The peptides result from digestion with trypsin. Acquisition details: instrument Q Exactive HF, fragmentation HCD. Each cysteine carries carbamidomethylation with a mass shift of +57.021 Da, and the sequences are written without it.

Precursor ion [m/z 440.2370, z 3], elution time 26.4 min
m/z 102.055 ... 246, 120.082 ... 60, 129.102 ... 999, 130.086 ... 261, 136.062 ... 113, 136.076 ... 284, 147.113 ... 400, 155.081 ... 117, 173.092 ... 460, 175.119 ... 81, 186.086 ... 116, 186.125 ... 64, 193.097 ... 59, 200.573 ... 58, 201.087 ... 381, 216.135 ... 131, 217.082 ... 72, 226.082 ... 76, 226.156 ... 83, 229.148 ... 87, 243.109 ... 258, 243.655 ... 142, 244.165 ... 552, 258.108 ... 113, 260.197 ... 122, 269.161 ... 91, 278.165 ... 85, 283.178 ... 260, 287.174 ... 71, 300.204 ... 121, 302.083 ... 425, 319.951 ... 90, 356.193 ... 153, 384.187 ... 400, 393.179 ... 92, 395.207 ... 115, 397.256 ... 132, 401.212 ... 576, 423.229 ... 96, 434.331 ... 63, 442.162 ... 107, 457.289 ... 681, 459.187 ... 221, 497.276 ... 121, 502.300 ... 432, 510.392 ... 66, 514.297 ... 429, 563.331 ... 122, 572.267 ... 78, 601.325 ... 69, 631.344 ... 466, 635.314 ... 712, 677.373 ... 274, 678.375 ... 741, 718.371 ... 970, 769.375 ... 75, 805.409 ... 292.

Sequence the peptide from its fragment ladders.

The precursor appears at m/z 440.2370 with charge 3+; its neutral mass is 1317.689 Da.

Take water plus a proton (19.018) as the start and read the y series from the C-terminus:
y1 147.113: +128.095 = K
y2 260.197: +113.084 = L/I
y4 502.300: +242.103 = a gap (could be N + Q, in either order)
y5 631.344: +129.044 = E
y6 718.371: +87.027 = S
y7 805.409: +87.038 = S
How far from the last y ion to MH+? 513.29 = an open gap

b series, reading in from the N-terminus, initial value a proton (1.007):
b2 216.135: +215.128 = a gap (could be K + S, in either order)
b3 287.174: +71.039 = A
b4 401.212: +114.038 = N
b5 514.297: +113.085 = L/I
b6 601.325: +87.028 = S

The steps fix [215.128]ANLSSE[242.103]LK, where a mass stands for residues that they leave open. Mass does not tell L from I, so L stands for either.

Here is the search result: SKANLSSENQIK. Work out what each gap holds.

Gap 215.128 -> SK (215.127)
Gap 242.103 -> NQ (242.102)
Calculated mass 1317.689 Da; observed 1317.689 Da.

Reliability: 0.99
Assigned peaks: E immonium = 102.06, y1-H2O = 129.10, y1-NH3 = 130.09, y1 = 147.11, b2 = 216.14, y2 = 260.20, b3-H2O = 269.16, b3 = 287.17, int. NQI = 356.19, b4-NH3 = 384.19, b4 = 401.21, int. SENQ = 459.19, b5-NH3 = 497.28, y4 = 502.30, b5 = 514.30, b6 = 601.33, y5 = 631.34, y6 = 718.37, y7 = 805.41